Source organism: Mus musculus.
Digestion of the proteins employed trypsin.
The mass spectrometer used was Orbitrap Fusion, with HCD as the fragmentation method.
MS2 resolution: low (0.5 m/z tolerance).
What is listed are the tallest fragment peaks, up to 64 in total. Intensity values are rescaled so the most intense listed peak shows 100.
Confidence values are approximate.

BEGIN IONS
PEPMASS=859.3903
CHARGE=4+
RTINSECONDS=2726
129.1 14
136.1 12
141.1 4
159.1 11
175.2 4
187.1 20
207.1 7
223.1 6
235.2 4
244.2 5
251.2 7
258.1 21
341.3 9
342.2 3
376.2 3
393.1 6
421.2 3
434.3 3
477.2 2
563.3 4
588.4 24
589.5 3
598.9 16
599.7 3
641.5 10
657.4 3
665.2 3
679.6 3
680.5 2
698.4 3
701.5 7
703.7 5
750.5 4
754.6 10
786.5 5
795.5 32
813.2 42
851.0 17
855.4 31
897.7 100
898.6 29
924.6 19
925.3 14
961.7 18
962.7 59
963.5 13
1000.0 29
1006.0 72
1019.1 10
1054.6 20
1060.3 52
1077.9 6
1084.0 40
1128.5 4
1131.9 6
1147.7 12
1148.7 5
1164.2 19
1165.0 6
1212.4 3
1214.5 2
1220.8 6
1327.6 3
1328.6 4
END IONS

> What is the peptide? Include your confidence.
GEAYENSDFKWADKPSGSPSFWNRDEASTR
Confidence: almost certain
Other candidates: none in contention

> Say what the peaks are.
897.7 → y16++
962.7 → y25+++
1060.3 → y27+++
1084.0 → y28+++
258.1 → b3+
187.1 → b2+
1054.6 → y19++
924.6 → y24+++
961.7 → y17++
598.9 → y16+++
1147.7 → y20++
136.1 → imm(Y)
159.1 → imm(W)
1019.1 → y18++
641.5 → y10++ or y17+++
393.1 → a4+
563.3 → y5+
175.2 → y1+
434.3 → y4+
421.2 → b4+
1327.6 → b11+

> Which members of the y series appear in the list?
y1, y4, y5, y16, y17, y18, y19, y20, y24, y25, y27 and y28.

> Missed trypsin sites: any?
The count is 2, after K10 and R24.